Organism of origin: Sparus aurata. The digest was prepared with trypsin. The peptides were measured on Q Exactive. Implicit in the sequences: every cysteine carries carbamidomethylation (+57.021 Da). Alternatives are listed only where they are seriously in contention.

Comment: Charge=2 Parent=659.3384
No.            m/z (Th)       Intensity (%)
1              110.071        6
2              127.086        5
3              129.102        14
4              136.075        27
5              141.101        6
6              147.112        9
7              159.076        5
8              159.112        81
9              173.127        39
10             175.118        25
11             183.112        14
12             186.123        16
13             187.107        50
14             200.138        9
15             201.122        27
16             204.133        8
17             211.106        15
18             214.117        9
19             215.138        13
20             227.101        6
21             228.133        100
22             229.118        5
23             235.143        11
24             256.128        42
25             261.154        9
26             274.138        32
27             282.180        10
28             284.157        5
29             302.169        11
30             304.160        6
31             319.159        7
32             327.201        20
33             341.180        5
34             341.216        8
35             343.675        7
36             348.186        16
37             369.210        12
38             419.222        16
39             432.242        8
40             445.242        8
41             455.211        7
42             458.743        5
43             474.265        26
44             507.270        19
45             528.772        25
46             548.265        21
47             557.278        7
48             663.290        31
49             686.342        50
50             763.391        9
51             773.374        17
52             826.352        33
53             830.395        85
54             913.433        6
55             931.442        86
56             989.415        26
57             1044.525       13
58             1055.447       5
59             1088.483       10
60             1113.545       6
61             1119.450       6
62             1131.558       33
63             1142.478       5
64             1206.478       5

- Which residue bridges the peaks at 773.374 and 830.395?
  It works out to 57.021, which fits glycine (G) (residue mass 57.021).

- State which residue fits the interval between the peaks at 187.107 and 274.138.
  The observed gap, 87.031, agrees with the residue mass of serine (S), 87.032.

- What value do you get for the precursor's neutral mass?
  That works out to 1316.662 Da: (m/z − 1.00728) × 2.

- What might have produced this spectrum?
  SVSLTGSPDAVER, probability 99%

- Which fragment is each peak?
  931.44 -> y9 | 830.40 -> y8 | 159.11 -> a2 | 187.11 -> b2 | 686.34 -> y6 | 256.13 -> b3-H2O | 173.13 -> internal SL-CO | 1131.56 -> y11 | 274.14 -> b3 | 201.12 -> internal SL | 474.27 -> y4 | 175.12 -> y1 | 773.37 -> y7 | 211.11 -> internal VE-H2O | 183.11 -> internal SL-H2O | 1044.53 -> y10 | 215.14 -> internal LT | 369.21 -> b4-H2O | 302.17 -> internal SLT | 343.68 -> y6²⁺ | 557.28 -> y11-H2O²⁺ | 913.43 -> y9-H2O | 304.16 -> y2 | 1113.55 -> y11-H2O | 284.16 -> internal SLT-H2O | 159.08 -> internal TG | 229.12 -> internal VE

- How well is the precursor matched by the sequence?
  Referenced to the computed m/z of 659.3359, the error is +3.8 ppm.

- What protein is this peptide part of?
  KH-type splicing regulatory protein (KHSRP, A0A671TKQ4), residues 129 to 141.

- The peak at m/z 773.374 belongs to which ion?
  The annotation at m/z 773.374 is y7, which stands for the last 7 residues (SPDAVER), charge 1+.

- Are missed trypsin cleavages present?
  Missed cleavages: none.